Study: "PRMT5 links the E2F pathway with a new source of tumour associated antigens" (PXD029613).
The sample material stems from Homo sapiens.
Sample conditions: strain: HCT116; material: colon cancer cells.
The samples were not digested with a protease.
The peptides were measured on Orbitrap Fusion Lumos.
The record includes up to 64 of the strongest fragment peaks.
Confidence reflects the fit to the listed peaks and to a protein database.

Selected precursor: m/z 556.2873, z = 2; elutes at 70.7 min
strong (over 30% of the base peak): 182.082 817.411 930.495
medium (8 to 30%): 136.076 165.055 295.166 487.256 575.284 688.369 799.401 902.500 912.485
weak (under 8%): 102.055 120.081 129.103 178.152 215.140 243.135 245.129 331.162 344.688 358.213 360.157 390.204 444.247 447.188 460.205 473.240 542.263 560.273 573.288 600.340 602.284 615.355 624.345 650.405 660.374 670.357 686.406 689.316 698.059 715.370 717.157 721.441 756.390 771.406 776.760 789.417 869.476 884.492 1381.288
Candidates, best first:
1) KSDPFLELY (99%)
Modified residues: none
Formula: C53H78N10O16
Theoretical neutral mass: 1110.5597 Da
Mass error: +0.3 ppm
Share of listed intensity explained: 87%
Bond coverage: 5 of 8
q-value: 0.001
Protein: Copine-7 (CPNE7, Q9UBL6)
Position in protein: 249-257
Protein's organism: Homo sapiens
Neutral mass: 1110.560 Da
Marked peaks: 102.055 immonium E | 120.081 immonium F | 136.076 immonium Y | 182.082 y1+ | 215.140 LE-CO internal | 243.135 LE internal | 245.129 PF internal | 295.166 y2+ | 331.162 b3+ | 344.688 b6++ | 358.213 PFL internal | 360.157 DPF internal | 390.204 FLE internal | 447.188 SDPF internal | 473.240 DPFL internal | 487.256 PFLE internal | 575.284 b5+ | 600.340 PFLEL internal | 660.374 a6+ | 670.357 b6-H2O+ | 688.369 b6+ | 789.417 a7+ | 799.401 b7-H2O+ | 817.411 b7+ | 902.500 a8+ | 912.485 b8-H2O+ | 930.495 b8+